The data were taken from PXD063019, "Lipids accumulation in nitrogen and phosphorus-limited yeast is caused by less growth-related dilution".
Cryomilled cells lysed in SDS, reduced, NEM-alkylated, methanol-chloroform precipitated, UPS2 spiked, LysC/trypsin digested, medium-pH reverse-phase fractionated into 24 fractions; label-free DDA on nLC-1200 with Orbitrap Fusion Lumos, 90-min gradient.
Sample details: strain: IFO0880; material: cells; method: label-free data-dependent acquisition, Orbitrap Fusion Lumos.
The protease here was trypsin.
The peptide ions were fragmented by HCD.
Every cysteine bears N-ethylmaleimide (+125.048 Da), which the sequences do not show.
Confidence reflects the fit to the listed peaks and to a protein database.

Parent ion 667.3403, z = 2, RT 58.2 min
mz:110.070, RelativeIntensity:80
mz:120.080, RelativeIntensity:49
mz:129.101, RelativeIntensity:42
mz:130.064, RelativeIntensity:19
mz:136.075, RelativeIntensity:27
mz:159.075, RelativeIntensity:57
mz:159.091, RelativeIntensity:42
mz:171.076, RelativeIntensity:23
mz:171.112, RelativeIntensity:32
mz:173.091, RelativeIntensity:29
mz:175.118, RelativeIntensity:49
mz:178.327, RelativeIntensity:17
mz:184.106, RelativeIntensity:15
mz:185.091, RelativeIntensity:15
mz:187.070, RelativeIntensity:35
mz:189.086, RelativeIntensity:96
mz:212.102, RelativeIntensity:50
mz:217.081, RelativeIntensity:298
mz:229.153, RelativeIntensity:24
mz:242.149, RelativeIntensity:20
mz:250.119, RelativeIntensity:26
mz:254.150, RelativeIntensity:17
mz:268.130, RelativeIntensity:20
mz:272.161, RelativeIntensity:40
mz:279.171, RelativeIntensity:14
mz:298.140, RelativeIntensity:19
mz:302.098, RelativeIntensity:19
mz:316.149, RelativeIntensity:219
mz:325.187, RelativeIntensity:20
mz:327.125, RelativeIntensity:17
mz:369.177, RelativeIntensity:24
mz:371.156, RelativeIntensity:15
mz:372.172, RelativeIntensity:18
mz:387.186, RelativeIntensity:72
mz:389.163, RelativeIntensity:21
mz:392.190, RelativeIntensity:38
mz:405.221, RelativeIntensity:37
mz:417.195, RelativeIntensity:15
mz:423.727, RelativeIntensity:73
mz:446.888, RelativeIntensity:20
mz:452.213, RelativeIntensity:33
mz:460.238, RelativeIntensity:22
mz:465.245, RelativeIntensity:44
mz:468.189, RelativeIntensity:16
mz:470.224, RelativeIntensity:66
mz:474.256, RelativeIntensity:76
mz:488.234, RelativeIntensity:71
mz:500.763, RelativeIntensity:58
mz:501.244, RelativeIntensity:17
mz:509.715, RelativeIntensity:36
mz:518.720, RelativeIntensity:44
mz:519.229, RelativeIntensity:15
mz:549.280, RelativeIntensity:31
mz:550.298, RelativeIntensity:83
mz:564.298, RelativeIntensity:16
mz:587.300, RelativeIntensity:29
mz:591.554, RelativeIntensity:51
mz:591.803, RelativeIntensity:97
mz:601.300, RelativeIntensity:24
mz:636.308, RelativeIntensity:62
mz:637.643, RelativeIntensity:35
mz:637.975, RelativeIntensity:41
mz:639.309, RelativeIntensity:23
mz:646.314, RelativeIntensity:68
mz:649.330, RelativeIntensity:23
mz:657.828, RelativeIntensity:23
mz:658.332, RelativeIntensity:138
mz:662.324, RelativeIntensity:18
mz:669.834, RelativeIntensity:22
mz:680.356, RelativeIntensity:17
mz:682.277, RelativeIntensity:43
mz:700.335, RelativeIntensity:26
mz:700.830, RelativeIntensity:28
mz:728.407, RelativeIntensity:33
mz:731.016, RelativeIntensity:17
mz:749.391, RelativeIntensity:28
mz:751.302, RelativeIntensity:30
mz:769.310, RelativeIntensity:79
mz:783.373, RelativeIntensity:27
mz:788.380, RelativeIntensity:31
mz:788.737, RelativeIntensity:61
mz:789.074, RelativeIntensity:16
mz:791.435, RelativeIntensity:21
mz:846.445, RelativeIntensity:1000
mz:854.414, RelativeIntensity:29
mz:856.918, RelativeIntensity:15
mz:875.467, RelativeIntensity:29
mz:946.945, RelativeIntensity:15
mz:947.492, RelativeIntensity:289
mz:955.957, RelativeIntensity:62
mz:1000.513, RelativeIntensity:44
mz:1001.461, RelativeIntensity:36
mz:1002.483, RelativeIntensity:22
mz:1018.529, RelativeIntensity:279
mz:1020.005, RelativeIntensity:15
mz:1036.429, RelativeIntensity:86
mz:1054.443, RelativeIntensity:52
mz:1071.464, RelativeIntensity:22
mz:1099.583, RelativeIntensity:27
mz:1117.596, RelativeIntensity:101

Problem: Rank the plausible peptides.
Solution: SEVATPLSSWTR (0.99)

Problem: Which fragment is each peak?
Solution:
175.118,y1
549.280,y4
636.308,y5
749.391,y6
846.445,y7
423.727,y7^2+
947.492,y8
1018.529,y9
1117.596,y10
217.081,b2
316.149,b3
387.186,b4
488.234,b5
465.245,y8-H2O^2+
1000.513,y9-H2O
500.763,y9-H2O^2+
1099.583,y10-H2O
550.298,y10-H2O^2+
298.140,b3-H2O
369.177,b4-H2O
470.224,b5-H2O
680.356,b7-H2O
189.086,a2
460.238,a5
658.332,p-H2O^2+
171.112,int(VA)
173.091,int(AT)
254.150,int(VAT-H2O)
272.161,int(VAT)
159.091,imm(W)

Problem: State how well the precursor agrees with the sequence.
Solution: The theoretical m/z is 667.3410, which gives an error of -1.0 ppm.

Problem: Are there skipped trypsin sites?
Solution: Missed sites: 0.

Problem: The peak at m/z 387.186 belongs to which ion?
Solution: What appears at m/z 387.186 is b4, namely the first 4 residues (SEVA), charge 1+.

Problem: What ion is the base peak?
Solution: The ion y7 gives the peak at m/z 846.445; it corresponds to the last 7 residues (PLSSWTR), charge 1+.